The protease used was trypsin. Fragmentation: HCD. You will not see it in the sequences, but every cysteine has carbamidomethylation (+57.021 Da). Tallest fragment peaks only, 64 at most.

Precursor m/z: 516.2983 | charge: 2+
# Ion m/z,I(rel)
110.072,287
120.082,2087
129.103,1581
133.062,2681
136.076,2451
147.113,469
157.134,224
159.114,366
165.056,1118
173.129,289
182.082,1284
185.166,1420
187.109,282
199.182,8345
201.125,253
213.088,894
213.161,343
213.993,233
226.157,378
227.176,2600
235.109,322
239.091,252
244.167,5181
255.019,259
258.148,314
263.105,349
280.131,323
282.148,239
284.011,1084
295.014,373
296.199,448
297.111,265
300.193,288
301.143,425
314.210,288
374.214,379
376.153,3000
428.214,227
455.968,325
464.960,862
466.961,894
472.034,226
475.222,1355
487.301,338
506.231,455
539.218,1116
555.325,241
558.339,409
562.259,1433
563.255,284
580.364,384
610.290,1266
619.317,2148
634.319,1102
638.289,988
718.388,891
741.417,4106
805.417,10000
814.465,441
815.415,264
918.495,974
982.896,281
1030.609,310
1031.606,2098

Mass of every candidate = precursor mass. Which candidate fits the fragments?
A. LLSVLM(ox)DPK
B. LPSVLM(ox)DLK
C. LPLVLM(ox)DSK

The peptide is LLSVLM(ox)DPK (A). Count the b and y ions that match: 9 for A, 2 for B and 2 for C.

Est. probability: 99%
Peak assignments:
* 129.10 = y1-H2O
* 147.11 = y1
* 159.11 = SV-CO internal
* 173.13 = LS-CO internal
* 185.17 = VL-CO internal
* 187.11 = SV internal
* 199.18 = a2
* 201.13 = LS internal
* 213.09 = DP internal
* 213.16 = VL internal
* 226.16 = y2-H2O
* 227.18 = b2
* 244.17 = y2
* 296.20 = b3-H2O
* 300.19 = LSV internal
* 314.21 = b3
* 376.15 = LM(ox)D internal
* 475.22 = VLM(ox)D internal
* 506.23 = y4
* 619.32 = y5
* 718.39 = y6
* 741.42 = y7-CH4SO
* 805.42 = y7
* 918.50 = y8